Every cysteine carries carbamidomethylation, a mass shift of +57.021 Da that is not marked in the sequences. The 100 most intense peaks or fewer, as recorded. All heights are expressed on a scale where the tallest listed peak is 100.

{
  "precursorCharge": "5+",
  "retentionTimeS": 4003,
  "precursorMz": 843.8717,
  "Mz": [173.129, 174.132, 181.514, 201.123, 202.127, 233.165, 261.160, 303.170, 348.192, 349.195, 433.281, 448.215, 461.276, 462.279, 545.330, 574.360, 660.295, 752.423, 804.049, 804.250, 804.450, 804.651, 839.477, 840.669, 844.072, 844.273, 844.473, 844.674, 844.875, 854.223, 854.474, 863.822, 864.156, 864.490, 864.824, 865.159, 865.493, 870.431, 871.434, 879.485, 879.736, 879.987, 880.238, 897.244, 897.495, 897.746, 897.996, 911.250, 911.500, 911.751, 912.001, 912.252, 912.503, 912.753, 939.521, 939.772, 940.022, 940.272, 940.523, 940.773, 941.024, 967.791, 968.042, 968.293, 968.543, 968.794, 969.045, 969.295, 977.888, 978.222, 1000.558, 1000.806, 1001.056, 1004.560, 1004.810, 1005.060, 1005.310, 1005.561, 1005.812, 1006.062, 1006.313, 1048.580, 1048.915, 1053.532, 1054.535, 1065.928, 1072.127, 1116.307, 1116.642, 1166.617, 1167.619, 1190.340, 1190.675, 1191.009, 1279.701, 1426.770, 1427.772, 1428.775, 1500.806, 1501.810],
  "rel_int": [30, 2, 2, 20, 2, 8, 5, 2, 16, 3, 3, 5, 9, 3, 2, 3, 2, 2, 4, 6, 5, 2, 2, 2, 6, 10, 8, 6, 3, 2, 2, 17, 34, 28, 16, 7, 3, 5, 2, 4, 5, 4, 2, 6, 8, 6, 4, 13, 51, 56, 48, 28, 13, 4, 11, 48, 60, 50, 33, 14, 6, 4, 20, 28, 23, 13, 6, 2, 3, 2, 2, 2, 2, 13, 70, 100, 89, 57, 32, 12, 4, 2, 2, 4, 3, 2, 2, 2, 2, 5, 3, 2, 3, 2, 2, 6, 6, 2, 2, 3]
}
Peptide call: TVFIIGATNRPDIIDPALLRPGRLDQLIYIPLPDEGSR
ID confidence: probable, 90%
Also possible: n/a
Modified residues: none; Molecular formula: C191H312N52O55; Mass error: +0.1 ppm; Explained intensity: 16%; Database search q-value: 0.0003; Species: Chlamydomonas reinhardtii; Stretches of unproven order: T1-V2, G6-D15, P16-D25, Q26-I30, P31-L32, P33-D34, E35-R38
Peak labels: 448.22 is y4 | 660.30 is y6 | 870.43 is y8 | 1500.81 is y13 | 863.82 is y23^3+ | 201.12 is b2 | 348.19 is b3 | 461.28 is b4 | 574.36 is b5 | 173.13 is a2 | 433.28 is a4 | 174.13 is a2 M+1 | 202.13 is b2 M+1 | 349.20 is b3 M+1 | 462.28 is b4 M+1 | 864.16 is y23^3+ M+1 | 864.49 is y23^3+ M+2 | 864.82 is y23^3+ M+3 | 871.43 is y8 M+1 | 1501.81 is y13 M+1

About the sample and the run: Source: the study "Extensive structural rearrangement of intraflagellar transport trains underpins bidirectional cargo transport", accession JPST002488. The sample was obtained from Chlamydomonas reinhardtii. Sample conditions: strain: CC-4422 (dhc1b-3, mt+); genotype: dhc1b-3 temperature-sensitive dynein-2 heavy chain mutant; material: cilia; treatment: 34 °C for 10 hours, in situ DSSO cross-linking; medium: Tris-acetate-phosphate (TAP); extract: DSSO cross-linked peptides, size exclusion chromatography fraction; fraction: SEC B2. Proteins were subjected to digestion with trypsin. Mass spectrometer: Orbitrap Eclipse.